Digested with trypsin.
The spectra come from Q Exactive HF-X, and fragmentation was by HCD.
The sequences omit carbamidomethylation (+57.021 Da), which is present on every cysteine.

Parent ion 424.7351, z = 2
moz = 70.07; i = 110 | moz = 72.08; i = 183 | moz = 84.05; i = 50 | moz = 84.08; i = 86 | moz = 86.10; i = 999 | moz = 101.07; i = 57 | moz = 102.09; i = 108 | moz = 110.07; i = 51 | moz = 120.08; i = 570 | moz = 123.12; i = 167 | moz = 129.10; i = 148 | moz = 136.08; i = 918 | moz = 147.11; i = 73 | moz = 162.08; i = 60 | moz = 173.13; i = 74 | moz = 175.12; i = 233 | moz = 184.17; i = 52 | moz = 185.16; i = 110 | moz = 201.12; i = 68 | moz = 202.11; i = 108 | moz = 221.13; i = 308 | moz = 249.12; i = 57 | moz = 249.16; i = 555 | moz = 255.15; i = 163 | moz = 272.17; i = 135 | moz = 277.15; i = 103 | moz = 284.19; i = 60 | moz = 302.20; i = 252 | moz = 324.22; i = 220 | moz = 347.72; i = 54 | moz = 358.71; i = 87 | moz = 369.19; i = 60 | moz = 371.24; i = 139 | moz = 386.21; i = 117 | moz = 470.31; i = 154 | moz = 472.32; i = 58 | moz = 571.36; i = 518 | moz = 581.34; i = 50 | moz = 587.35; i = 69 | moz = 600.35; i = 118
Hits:
1) FNDAIIR (uncertain, 50%)
2) NFAEVLR (outside chance, 25%)
3) another sequence or form (outside chance, 25%)
More than one peptide fits the precursor and some of the fragments.
Observed mass: 847.456 Da
Annotated peaks (first sequence):
moz = 70.07; i = 110; label = n/a | moz = 72.08; i = 183; label = n/a | moz = 84.05; i = 50; label = n/a | moz = 84.08; i = 86; label = n/a | moz = 86.10; i = 999; label = immonium L/I | moz = 101.07; i = 57; label = n/a | moz = 102.09; i = 108; label = n/a | moz = 110.07; i = 51; label = n/a | moz = 120.08; i = 570; label = immonium F | moz = 123.12; i = 167; label = n/a | moz = 129.10; i = 148; label = n/a | moz = 136.08; i = 918; label = n/a | moz = 147.11; i = 73; label = n/a | moz = 162.08; i = 60; label = n/a | moz = 173.13; i = 74; label = n/a | moz = 175.12; i = 233; label = y(1) | moz = 184.17; i = 52; label = n/a | moz = 185.16; i = 110; label = n/a | moz = 201.12; i = 68; label = n/a | moz = 202.11; i = 108; label = n/a | moz = 221.13; i = 308; label = n/a | moz = 249.12; i = 57; label = n/a | moz = 249.16; i = 555; label = n/a | moz = 255.15; i = 163; label = n/a | moz = 272.17; i = 135; label = n/a | moz = 277.15; i = 103; label = n/a | moz = 284.19; i = 60; label = n/a | moz = 302.20; i = 252; label = n/a | moz = 324.22; i = 220; label = n/a | moz = 347.72; i = 54; label = n/a | moz = 358.71; i = 87; label = n/a | moz = 369.19; i = 60; label = n/a | moz = 371.24; i = 139; label = n/a | moz = 386.21; i = 117; label = n/a | moz = 470.31; i = 154; label = n/a | moz = 472.32; i = 58; label = y(4) | moz = 571.36; i = 518; label = n/a | moz = 581.34; i = 50; label = n/a | moz = 587.35; i = 69; label = y(5) | moz = 600.35; i = 118; label = n/a